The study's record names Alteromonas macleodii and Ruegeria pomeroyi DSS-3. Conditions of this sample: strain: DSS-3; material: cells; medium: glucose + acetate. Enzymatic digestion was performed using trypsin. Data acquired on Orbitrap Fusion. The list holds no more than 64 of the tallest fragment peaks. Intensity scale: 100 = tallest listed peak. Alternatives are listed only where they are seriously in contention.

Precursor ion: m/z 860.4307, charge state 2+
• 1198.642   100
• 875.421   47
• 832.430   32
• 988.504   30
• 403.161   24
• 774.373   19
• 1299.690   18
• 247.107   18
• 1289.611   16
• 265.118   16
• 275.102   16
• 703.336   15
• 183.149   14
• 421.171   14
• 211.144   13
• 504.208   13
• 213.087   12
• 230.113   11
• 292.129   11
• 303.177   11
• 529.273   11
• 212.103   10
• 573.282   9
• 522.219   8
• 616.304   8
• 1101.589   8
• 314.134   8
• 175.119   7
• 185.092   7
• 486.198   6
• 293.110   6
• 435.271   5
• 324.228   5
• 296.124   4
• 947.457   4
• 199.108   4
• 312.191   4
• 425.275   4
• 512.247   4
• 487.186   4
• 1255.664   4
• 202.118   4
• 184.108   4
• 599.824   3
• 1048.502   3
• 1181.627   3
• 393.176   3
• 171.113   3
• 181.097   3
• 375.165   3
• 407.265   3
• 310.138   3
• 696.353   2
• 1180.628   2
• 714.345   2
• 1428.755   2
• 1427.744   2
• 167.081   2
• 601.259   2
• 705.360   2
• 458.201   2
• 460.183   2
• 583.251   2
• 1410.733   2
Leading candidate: EYQTPIITASSPEGAR, 99%
Formula: C74H118N20O27
Share of listed intensity explained: 79%
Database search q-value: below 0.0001
Taxon: Ruegeria pomeroyi
Stretches of unproven order: E1-Y2, P12-E13, G14-A15
Marked peaks: [(175.119, "y1 +R"), (303.177, "y3 +GA"), (529.273, "y5 +PE"), (616.304, "y6 +S"), (703.336, "y7 +S"), (774.373, "y8 +A"), (875.421, "y9 +T"), (988.504, "y10 +I"), (1101.589, "y11 +I"), (1198.642, "y12 +P"), (599.824, "y12²⁺"), (1299.690, "y13 +T"), (1427.744, "y14 +Q"), (293.110, "b2 +EY"), (421.171, "b3 +Q"), (522.219, "b4 +T"), (512.247, "y5-NH3"), (1180.628, "y12-H2O"), (1410.733, "y14-NH3"), (275.102, "b2-H2O"), (403.161, "b3-H2O"), (504.208, "b4-H2O"), (601.259, "b5-H2O"), (714.345, "b6-H2O"), (265.118, "a2"), (393.176, "a3"), (167.081, "SP-H2O internal"), (171.113, "TP-CO internal"), (181.097, "TP-H2O internal"), (183.149, "PI-CO internal"), (185.092, "SP internal"), (199.108, "TP internal"), (202.118, "QT-CO internal"), (211.144, "PI internal"), (212.103, "QT-H2O internal"), (230.113, "QT internal"), (292.129, "YQ internal"), (296.124, "SPE-H2O internal"), (312.191, "TPI internal"), (314.134, "SPE internal"), (324.228, "PII internal"), (425.275, "TPII internal"), (1181.627, "y12-H2O isotope"), (1428.755, "y14 isotope")]